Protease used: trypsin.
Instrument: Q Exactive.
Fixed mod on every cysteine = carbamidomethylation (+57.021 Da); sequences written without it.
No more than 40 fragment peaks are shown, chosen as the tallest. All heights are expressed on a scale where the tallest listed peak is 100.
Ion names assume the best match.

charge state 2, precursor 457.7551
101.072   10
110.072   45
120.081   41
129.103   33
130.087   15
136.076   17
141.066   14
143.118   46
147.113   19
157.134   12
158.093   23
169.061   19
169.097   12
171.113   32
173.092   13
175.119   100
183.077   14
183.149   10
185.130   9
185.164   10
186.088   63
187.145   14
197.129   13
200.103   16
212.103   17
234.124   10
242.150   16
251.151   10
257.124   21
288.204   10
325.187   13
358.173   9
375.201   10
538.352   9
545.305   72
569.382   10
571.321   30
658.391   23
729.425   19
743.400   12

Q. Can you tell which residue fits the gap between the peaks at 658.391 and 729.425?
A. Spacing 71.034 -> alanine (A), residue mass 71.037.

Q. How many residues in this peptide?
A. 9 amino acid residues.

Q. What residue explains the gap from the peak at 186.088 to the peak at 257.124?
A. Gap: 71.036 | Match: alanine (A) | Residue mass: 71.037

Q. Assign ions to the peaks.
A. a2 = 158.093 | b2-NH3 = 169.061 | y1 = 175.119 | b2 = 186.088 | internal-ALG = 242.150 | b3 = 257.124 | y3-NH3 = 358.173 | y3 = 375.201 | y5 = 545.305 | y6 = 658.391 | y7 = 729.425

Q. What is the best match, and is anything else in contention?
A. ANALGLAER, probability 0.99

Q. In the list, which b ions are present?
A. b2 and b3.